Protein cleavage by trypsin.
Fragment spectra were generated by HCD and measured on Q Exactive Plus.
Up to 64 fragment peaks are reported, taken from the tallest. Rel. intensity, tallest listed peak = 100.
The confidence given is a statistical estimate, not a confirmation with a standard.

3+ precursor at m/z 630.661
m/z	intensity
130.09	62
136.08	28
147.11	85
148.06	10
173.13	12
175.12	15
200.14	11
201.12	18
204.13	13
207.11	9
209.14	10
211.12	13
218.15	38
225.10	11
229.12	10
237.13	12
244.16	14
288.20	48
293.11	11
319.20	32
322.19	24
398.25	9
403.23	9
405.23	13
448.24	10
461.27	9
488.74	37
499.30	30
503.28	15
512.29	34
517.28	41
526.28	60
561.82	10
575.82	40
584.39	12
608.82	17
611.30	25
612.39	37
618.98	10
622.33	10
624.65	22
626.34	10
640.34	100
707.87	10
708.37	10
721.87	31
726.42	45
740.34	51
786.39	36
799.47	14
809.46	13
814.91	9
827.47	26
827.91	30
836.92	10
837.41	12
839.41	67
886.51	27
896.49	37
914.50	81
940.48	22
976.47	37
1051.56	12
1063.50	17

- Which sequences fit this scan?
  ARGITINTSHVEYETAK
Probability correct: 0.99

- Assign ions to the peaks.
  - 147.11: y1
- 218.15: y2
- 319.20: y3
- 448.24: y4
- 611.30: y5
- 740.34: y6
- 839.41: y7
- 976.47: y8
- 488.74: y8++
- 1063.50: y9
- 398.25: b4
- 499.30: b5
- 612.39: b6
- 726.42: b7
- 827.47: b8
- 914.50: b9
- 1051.56: b10
- 526.28: b10++
- 575.82: b11++
- 640.34: b12++
- 721.87: b13++
- 786.39: b14++
- 836.92: b15++
- 130.09: y1-NH3
- 200.14: y2-H2O
- 201.12: y2-NH3
- 211.12: b2-NH3
- 809.46: b8-H2O
- 405.23: b8-H2O++
- 896.49: b9-H2O
- 517.28: b10-H2O++
- 827.91: b15-H2O++
- 584.39: a6
- 799.47: a8
- 886.51: a9
- 624.65: precursor-H2O+++
- 209.14: int. HV-CO
- 225.10: int. SH
- 229.12: int. VE
- 237.13: int. HV
- 293.11: int. EY
- 136.08: Y immonium
- 837.41: b15++ isotope

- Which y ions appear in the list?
  y1, y2, y3, y4, y5, y6, y7, y8 and y9.

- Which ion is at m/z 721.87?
  The signal at m/z 721.87 is annotated b13++: the first 13 residues (ARGITINTSHVEY), charge 2+.